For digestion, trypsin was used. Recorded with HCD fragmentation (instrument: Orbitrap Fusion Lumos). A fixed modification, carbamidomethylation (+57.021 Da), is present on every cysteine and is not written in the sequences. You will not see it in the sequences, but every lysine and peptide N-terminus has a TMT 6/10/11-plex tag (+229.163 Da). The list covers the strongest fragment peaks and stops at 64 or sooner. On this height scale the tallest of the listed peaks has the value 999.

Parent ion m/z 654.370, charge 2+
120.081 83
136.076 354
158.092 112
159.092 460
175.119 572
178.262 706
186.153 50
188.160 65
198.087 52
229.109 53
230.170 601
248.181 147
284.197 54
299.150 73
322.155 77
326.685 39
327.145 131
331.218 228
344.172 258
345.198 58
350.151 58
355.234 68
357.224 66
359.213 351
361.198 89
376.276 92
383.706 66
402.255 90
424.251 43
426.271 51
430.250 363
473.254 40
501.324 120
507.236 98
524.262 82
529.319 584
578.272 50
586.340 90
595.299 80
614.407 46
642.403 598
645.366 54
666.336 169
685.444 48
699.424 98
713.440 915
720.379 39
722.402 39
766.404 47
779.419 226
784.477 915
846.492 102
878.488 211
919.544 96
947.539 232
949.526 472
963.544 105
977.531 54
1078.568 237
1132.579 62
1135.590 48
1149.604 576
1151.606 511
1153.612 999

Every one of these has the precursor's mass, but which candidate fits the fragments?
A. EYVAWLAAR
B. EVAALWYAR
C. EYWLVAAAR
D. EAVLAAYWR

Chosen: D (EAVLAAYWR).

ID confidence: confident
What each peak is: 136.076 = imm Y | 158.092 = y1-NH3 | 159.092 = imm W | 175.119 = y1 | 230.170 = whole tag | 284.197 = int AVL | 322.155 = int YW-CO | 331.218 = a1 | 344.172 = y2-NH3 | 350.151 = int YW | 355.234 = int AVLA | 359.213 = b1 | 361.198 = y2 | 402.255 = a2 | 430.250 = b2 | 501.324 = a3 | 507.236 = y3-NH3 | 524.262 = y3 | 529.319 = b3 | 578.272 = y4-NH3 | 595.299 = y4 | 614.407 = a4 | 642.403 = b4 | 645.366 = prec-H2O++ | 666.336 = y5 | 685.444 = a5 | 713.440 = b5 | 779.419 = y6 | 784.477 = b6 | 878.488 = y7 | 919.544 = a7 | 947.539 = b7 | 949.526 = y8